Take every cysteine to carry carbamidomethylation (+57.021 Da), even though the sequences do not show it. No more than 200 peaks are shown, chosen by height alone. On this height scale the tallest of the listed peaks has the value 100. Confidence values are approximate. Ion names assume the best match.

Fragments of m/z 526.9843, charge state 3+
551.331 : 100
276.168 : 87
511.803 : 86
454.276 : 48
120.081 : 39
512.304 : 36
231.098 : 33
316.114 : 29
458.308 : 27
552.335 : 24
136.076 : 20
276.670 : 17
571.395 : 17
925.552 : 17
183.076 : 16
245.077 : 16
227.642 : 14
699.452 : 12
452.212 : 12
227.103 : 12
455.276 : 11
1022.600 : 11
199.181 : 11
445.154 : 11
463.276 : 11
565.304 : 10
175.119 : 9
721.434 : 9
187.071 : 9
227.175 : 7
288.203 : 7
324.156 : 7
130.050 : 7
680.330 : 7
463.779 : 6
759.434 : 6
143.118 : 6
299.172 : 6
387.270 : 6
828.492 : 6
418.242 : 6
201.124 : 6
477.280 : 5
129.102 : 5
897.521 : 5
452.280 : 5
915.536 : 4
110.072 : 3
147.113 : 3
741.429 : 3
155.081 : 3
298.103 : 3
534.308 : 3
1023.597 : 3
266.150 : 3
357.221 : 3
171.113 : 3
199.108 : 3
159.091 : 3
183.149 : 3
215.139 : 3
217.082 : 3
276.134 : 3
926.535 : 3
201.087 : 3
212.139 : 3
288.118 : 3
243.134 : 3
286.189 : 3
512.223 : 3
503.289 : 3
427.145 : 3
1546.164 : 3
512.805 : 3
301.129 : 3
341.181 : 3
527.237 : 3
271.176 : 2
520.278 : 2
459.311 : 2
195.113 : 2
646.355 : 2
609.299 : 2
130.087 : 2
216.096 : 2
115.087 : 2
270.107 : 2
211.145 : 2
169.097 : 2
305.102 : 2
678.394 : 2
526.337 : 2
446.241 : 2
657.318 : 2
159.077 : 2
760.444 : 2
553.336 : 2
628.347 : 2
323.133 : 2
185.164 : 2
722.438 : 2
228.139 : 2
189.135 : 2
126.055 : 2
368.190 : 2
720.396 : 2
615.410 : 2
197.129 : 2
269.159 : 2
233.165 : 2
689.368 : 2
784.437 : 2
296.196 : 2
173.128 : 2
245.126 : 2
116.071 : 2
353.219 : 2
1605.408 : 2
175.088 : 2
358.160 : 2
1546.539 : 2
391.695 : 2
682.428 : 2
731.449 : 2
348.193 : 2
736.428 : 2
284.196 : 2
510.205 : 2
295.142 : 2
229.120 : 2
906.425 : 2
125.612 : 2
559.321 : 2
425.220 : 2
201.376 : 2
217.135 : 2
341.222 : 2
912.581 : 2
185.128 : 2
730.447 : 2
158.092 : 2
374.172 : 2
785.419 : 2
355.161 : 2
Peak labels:
- 189.135: y1
- 286.189: y2
- 357.221: y3
- 454.276: y4
- 227.642: y4(2+)
- 551.331: y5
- 276.168: y5(2+)
- 721.434: y7
- 227.175: b2
- 284.196: b3
- 559.321: b5
- 646.355: b6
- 759.434: b7
- 915.536: b9
- 269.159: y2-NH3
- 534.308: y5-NH3
- 628.347: b6-H2O
- 741.429: b7-H2O
- 897.521: b9-H2O
- 199.181: a2
- 731.449: a7
- 266.150: PPA internal
- 299.172: LGQ internal
- 348.193: FSL internal
- 446.241: LGQF internal
- 120.081: Imm-F
- 276.670: y5(2+) isotope
- 455.276: y4 isotope
- 552.335: y5 isotope
- 553.336: y5 2nd isotope
- 722.438: y7 isotope
- 760.444: b7 isotope
Sequence: LLGQFSLVGIPPAPR(me), 85% or other, 15%
Modified residues: methylation on R15
Calculated monoisotopic mass: 1577.9293 Da
Mass error: +1.1 ppm
Matched intensity: 40%
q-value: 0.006
Species: Psylliodes chrysocephalus
Precursor neutral mass: 1577.931 Da
Residues whose order the peaks leave open: Q4-F5

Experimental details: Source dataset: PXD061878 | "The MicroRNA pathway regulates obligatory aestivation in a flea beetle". The biological source of the sample is Psylliodes chrysocephalus. Conditions of this sample: material: whole body, adult females (pool of 4). Digestion enzyme: trypsin. Instrument = Q Exactive; fragmentation = HCD.